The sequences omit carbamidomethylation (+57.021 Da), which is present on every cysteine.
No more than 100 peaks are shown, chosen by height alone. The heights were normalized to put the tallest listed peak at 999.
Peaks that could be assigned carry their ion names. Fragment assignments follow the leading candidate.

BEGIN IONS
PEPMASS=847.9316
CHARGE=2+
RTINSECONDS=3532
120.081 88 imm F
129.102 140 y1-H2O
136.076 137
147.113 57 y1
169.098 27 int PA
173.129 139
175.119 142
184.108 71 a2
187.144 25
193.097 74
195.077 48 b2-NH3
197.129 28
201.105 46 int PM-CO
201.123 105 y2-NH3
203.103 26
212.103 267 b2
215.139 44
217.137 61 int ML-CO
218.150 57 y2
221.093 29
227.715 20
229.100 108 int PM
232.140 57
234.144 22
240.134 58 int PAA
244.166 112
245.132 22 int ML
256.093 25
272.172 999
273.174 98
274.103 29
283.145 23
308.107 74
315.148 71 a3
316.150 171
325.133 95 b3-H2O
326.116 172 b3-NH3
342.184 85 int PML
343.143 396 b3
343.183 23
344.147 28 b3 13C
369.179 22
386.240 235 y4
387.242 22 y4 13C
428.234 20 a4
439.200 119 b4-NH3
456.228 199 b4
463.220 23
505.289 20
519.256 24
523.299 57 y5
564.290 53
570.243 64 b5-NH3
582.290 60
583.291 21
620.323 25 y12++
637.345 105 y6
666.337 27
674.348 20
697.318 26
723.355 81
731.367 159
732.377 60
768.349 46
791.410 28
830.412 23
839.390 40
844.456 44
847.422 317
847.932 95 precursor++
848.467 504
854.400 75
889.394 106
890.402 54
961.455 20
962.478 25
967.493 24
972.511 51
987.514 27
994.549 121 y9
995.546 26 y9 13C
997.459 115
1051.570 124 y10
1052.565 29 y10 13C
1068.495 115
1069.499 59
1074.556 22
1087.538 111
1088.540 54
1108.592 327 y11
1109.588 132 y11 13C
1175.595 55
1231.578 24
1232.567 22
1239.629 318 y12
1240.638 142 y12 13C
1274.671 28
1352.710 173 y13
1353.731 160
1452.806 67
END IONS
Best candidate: NPMLMGGPFINHPAAK, 0.99
Modified residues: none | Monoisotopic mass: 1693.8433 Da | Matched intensity: 46% | Backbone bonds with an ion: 11 of 15 | Species: Myxococcus xanthus
Probably co-isolated: SLDFYAGTAADSNFSK, 2+, precursor 847.39. Ions: y2 234.144; b3 316.150; b4 463.220; y5 582.290; b6 697.318; y7 768.349; y8 839.390; b10 997.459; y11 1068.495

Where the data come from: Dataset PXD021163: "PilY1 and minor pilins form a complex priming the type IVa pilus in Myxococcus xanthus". Derived from Myxococcus xanthus DK 1622. Recorded for this sample: strain: DK1622 derivative. The proteins underwent trypsin digestion. MS/MS acquired on Q Exactive.